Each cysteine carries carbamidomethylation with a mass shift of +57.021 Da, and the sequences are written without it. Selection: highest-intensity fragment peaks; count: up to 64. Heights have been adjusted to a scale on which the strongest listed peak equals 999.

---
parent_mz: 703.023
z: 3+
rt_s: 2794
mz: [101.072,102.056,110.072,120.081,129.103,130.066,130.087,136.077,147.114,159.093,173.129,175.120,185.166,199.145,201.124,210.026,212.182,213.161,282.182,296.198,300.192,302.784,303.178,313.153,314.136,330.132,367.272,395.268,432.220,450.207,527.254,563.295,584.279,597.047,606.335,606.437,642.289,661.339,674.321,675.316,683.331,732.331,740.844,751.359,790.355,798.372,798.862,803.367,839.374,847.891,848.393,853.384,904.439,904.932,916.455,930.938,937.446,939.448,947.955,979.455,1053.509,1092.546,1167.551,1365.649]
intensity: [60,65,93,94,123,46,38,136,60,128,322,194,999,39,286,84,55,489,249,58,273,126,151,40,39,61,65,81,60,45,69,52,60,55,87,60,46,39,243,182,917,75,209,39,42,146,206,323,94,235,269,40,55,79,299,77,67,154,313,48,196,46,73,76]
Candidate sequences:
#1 VLSLVDDPTNHIENQEQR, 99%
Molecular formula: C88H143N27O33 | Explained intensity: 77% | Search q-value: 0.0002 | Organism: Rattus norvegicus | Observed mass: 2106.047 Da | Order not fixed by the main ion series: V1-L2, P8-T9, N14-Q15
Labelled peaks:
101.072 Q immonium
102.056 E immonium
110.072 H immonium
173.129 internal LS-CO
175.120 y1
185.166 a2
201.124 internal LS
213.161 b2
282.182 b3-H2O
300.192 b3
303.178 y2
313.153 internal PTN
314.136 internal DPT
330.132 internal VDD
395.268 b4-H2O
432.220 y3
450.207 y7-NH3^2
527.254 y8^2
563.295 internal PTNHI
584.279 y9^2
674.321 y5
683.331 y11^2
732.331 y12-NH3^2
740.844 y12^2
798.372 y13^2
803.367 y6
839.374 y14-NH3^2
847.891 y14^2
848.393 y14^2 isotope
904.439 y15^2
916.455 y7
939.448 y16-NH3^2
947.955 y16^2
1053.509 y8
1167.551 y9
1365.649 y11

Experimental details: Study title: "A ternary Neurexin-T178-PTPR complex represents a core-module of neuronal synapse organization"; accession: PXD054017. The study covers Mus musculus and Rattus norvegicus. Digestion: trypsin. The fragmentation method was HCD.